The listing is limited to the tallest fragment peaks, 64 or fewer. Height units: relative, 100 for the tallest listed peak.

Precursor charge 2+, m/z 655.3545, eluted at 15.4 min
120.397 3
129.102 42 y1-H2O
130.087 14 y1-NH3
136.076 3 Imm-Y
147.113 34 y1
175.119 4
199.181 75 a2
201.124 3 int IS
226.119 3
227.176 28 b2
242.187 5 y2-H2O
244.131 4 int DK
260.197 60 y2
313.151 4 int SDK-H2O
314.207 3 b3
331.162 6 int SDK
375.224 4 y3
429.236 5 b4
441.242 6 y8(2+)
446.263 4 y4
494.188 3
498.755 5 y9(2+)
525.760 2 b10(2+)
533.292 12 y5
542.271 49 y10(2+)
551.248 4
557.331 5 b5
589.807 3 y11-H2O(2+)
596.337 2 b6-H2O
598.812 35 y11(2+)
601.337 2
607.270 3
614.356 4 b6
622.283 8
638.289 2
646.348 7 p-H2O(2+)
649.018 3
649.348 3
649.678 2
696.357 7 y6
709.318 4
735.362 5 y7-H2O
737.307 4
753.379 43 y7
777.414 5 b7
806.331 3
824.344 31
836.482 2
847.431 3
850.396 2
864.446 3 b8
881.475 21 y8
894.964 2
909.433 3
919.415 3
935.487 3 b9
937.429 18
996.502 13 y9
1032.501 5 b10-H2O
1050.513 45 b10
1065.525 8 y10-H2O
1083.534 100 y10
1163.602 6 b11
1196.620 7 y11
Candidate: IISDKGYSADIK
Chance of being right: 99%
Modifications: none | Calculated monoisotopic mass: 1308.6925 Da | Error: +1.5 ppm | Matched intensity: 86% | Bonds covered: 11 of 11 | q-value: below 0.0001 | Protein match: NADP oxidoreductase, coenzyme F420-dependent (MMP1550, Q6LX04) | Protein's organism: Methanococcus maripaludis | Neutral mass: 1308.694 Da | Order not fixed by the main ion series: none

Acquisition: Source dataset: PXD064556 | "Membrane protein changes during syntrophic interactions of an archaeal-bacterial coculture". Organisms in this study: Nitratidesulfovibrio vulgaris str. Hildenborough and Methanococcus maripaludis S2. The sample: treatment: monoculture; material: whole cells; medium: CCMA medium, anaerobic, 37 °C; time: stationary phase. Proteolysis: trypsin. These are HCD spectra acquired on Orbitrap Exploris 480.